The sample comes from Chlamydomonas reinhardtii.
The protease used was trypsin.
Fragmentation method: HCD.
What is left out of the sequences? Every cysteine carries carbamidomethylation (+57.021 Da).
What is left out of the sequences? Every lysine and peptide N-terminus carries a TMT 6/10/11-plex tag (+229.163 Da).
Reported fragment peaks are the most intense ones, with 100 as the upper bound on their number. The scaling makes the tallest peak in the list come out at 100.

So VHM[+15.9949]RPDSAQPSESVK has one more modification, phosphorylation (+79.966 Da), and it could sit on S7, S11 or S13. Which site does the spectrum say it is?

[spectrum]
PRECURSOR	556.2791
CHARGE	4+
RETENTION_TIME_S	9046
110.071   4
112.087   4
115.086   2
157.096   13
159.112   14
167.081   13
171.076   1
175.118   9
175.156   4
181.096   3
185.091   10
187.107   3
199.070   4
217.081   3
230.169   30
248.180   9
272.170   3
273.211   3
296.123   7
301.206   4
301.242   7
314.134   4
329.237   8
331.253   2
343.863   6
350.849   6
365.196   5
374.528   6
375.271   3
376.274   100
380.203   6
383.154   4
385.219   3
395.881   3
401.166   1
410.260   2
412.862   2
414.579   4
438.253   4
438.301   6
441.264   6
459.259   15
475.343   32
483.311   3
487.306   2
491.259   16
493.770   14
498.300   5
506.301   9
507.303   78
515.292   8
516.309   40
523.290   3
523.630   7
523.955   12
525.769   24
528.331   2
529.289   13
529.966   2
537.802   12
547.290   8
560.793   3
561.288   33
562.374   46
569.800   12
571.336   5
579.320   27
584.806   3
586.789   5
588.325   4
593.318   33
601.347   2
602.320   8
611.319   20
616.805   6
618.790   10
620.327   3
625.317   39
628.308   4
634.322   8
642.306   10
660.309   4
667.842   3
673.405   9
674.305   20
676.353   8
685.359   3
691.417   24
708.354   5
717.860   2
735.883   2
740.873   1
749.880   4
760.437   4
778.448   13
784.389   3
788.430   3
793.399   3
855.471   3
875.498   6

The modification sits at S7, so the peptide is VHM[+15.9949]RPDS[+79.9663]AQPSESVK. The signal assigned to y8^2+ at 537.802, b9^2+ at 674.305 and y5 at 778.448 is compatible with S7 and not with S11. For y3 at 562.374, b9^2+ at 674.305 and y4 at 691.417, S7 gives a match and placement on S13 gives none.

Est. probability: 99%
Annotation:
  110.071 immonium H
  112.087 immonium R-NH3
  157.096 internal-PS-CO
  159.112 internal-SV-CO
  167.081 internal-PS-H2O
  185.091 internal-PS
  187.107 internal-SV
  199.070 internal-SE-H2O
  217.081 internal-SE
  230.169 tag ion
  296.123 internal-PSE-H2O
  301.242 a1
  314.134 internal-PSE
  329.237 b1
  376.274 y1
  385.219 b4^2+
  401.166 internal-PSES
  438.253 y6^2+
  438.301 a2
  475.343 y2
  491.259 b6^2+
  493.770 y7-NH3^2+
  525.769 b7-H3PO4^2+
  529.289 y8-NH3^2+
  537.802 y8^2+
  561.288 b8-H3PO4^2+
  562.374 y3
  625.317 b9-H3PO4^2+
  673.405 y4-H2O
  674.305 b9^2+
  691.417 y4
  760.437 y5-H2O
  778.448 y5
  875.498 y6